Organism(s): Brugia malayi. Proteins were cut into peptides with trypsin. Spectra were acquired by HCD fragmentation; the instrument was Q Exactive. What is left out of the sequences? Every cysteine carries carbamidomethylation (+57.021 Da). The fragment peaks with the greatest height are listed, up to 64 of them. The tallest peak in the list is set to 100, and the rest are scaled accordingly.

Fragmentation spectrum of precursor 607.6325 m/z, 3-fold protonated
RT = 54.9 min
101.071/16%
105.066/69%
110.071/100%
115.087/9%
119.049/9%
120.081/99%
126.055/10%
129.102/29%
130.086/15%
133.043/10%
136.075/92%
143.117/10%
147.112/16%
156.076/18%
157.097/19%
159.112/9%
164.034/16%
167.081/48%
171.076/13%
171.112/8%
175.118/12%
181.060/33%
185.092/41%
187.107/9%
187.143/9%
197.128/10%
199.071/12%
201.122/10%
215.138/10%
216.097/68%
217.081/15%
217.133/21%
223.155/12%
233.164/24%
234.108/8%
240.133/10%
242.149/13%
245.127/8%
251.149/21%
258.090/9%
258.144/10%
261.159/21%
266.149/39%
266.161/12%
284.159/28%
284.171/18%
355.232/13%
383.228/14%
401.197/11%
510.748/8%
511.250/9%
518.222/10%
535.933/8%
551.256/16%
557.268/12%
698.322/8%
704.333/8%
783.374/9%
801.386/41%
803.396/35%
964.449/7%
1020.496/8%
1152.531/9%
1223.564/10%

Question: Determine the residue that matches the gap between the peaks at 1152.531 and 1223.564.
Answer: Subtraction gives 71.033, which matches the residue mass of alanine (A) (71.037).

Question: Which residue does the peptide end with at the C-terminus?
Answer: Lysine (K)

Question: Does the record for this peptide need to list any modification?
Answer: No, none.

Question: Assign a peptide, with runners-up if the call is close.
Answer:
#1 SQPSVVASTYPFTGDHK	99%

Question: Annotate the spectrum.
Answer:
  110.071 H immonium
  120.081 F immonium
  136.075 Y immonium
  216.097 b2
  167.081 int(PS-18)
  801.386 y7
  185.092 int(PS)
  266.149 int(PSV-18)
  803.396 y15^2
  129.102 y1-18
  284.159 int(PSV)
  217.133 int(PF-28)
  157.097 int(PS-28)
  284.171 y2
  147.112 y1
  101.071 Q immonium
  130.086 y1-17
  383.228 int(PSVV)
  199.071 b2-17
  557.268 y5
  266.161 y2-18
  401.197 y7^2
  518.222 int(PFTGD)
  240.133 int(VAS-18)
  1223.564 y11
  258.144 int(VAS)
  143.117 int(VA-28)
  159.112 int(SV-28)
  1152.531 y10
  187.107 int(SV)
  783.374 y7-18
  171.112 int(VA)
  1020.496 b10
  245.127 int(PF)
  535.933 y15^3
  704.333 y6
  964.449 y8